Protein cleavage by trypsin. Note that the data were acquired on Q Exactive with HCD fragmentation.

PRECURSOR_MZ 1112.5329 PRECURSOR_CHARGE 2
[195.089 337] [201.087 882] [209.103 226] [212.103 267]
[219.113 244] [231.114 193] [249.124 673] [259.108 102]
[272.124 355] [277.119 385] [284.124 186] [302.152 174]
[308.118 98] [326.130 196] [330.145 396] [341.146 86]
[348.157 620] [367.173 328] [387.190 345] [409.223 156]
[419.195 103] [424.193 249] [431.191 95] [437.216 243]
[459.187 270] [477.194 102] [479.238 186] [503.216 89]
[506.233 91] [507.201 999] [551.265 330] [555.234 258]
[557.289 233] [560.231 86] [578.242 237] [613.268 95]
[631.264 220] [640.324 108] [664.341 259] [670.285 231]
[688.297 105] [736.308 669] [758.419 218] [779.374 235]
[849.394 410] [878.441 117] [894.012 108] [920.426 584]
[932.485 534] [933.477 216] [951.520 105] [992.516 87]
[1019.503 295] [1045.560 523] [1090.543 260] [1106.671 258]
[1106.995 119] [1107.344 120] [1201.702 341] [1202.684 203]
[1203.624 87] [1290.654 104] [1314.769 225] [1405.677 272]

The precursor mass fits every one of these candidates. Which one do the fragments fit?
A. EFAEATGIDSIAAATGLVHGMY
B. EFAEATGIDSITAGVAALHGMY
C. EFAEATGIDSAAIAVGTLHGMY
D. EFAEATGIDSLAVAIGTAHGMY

EFAEATGIDSLAVAIGTAHGMY, choice D. Matched ions (b and y): 9 for A, 8 for B, 7 for C and 13 for D.

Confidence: very high
Explained peaks: 195.089 (internal HG); 201.087 (internal AE); 209.103 (internal AH); 219.113 (internal FA); 249.124 (a2); 259.108 (b2-H2O); 272.124 (internal AEA); 277.119 (b2); 326.130 (internal HGM); 330.145 (b3-H2O); 348.157 (b3); 367.173 (internal GTAH); 387.190 (internal TGID); 419.195 (internal FAEA); 459.187 (b4-H2O); 477.194 (b4); 507.201 (y4); 578.242 (y5); 631.264 (b6-H2O); 688.297 (b7-H2O); 736.308 (y7); 849.394 (y8); 920.426 (y9); 1019.503 (y10); 1090.543 (y11); 1203.624 (y12); 1290.654 (y13); 1405.677 (y14)